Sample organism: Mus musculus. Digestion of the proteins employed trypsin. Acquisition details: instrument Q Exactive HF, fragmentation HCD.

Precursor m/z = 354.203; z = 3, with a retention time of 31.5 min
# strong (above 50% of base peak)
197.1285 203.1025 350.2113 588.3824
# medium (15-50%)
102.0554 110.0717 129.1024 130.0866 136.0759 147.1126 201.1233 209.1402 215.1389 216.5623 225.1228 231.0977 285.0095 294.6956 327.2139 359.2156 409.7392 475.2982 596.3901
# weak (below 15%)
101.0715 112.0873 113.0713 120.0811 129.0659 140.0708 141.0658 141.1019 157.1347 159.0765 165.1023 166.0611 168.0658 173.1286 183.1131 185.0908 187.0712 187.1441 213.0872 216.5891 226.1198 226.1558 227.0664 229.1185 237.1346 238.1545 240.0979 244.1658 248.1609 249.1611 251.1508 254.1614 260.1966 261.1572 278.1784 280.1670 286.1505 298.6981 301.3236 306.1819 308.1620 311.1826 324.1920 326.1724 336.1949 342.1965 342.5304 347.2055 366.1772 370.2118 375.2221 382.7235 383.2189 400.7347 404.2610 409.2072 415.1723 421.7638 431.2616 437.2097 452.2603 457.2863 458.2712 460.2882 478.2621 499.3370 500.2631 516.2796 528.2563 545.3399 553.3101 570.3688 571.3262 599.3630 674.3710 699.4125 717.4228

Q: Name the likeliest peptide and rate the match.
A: ELTELARTK
Confidence: 99%

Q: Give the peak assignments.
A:
y1 147.1126
y2 248.1609
y3 404.2610
y4 475.2982
y4++ 238.1545
y5 588.3824
y5++ 294.6956
y6 717.4228
y6++ 359.2156
y7++ 409.7392
y1-H2O 129.1024
y1-NH3 130.0866
y4-H2O 457.2863
y4-NH3 458.2712
y5-H2O 570.3688
y6-H2O 699.4125
y6-H2O++ 350.2113
y7-H2O++ 400.7347
b2-H2O 225.1228
b3-H2O 326.1724
a1 102.0554
a2 215.1389
R-NH3 immonium 112.0873

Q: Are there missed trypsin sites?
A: The count is 1, after R7.

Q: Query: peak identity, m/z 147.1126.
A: m/z 147.1126 represents y1, namely the last residue (K), charge 1+.

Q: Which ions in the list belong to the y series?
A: y1, y2, y3, y4, y5, y6 and y7.

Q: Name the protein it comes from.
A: Fatty acid CoA ligase Acsl3 (Acsl3, Q9CZW4), residues 631 to 639.